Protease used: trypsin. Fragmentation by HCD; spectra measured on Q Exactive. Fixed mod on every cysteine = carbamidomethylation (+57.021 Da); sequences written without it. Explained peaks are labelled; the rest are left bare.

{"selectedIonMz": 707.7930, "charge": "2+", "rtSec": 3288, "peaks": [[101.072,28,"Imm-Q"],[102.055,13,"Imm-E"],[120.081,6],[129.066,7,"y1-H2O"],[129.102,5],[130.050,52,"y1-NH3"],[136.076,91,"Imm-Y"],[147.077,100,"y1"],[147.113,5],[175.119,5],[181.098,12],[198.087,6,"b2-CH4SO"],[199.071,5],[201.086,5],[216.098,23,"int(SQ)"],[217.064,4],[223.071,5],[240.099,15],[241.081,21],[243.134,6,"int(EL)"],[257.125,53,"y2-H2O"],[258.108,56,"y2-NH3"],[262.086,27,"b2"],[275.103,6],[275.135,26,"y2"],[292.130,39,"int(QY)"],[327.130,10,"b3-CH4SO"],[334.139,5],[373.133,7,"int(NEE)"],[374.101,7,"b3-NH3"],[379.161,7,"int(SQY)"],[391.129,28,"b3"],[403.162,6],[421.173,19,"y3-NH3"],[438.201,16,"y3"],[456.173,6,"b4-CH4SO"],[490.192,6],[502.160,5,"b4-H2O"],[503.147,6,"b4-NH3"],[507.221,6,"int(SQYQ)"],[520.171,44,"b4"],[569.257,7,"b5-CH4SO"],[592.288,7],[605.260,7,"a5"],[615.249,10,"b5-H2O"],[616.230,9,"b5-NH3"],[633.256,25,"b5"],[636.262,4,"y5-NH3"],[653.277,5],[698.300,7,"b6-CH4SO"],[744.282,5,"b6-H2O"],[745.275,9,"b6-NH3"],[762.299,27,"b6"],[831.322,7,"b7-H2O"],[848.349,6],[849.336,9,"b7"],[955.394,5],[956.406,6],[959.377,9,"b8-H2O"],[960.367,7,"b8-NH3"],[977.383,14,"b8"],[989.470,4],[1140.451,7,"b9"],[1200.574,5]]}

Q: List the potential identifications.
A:
* M[Oxidation]NEELESQYQQ (prob. 99%)

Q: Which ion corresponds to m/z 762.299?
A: m/z 762.299 is identified as b6, representing the first 6 residues (MNEELE), charge 1+.

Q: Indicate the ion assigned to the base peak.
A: The annotation at m/z 147.077 is y1, which stands for the last residue (Q), charge 1+.

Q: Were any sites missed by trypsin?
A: No missed cleavages.